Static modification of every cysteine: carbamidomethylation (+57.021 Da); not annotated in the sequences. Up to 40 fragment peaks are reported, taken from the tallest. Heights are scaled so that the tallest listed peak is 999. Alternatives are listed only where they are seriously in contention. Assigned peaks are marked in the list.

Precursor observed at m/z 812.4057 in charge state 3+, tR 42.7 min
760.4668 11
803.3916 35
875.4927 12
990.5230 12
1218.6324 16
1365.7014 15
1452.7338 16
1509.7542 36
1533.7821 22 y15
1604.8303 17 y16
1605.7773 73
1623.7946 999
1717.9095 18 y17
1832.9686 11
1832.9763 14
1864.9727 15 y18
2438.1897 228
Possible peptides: {"YDEYFLAGYSQGAHAAMATLKK": 0.60}
Observed mass: 2434.195 Da
Another precursor seems to contribute: NGSFDIDDRISLGSK (2+), giving 760.4668 [y7]; 875.4927 [y8]; 990.5230 [y9]; 1218.6324 [y11]; 1365.7014 [y12]; 1452.7338 [y13]; 1509.7542 [y14]

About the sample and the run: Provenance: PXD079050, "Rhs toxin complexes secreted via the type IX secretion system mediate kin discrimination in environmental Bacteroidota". Source species: Chryseobacterium nematophagum. Sample details: material: culture supernatant (secreted proteins); genotype: wild type; time: overnight culture; extract: TCA precipitation. The digesting enzyme was trypsin. Mass spectrometer: timsTOF HT.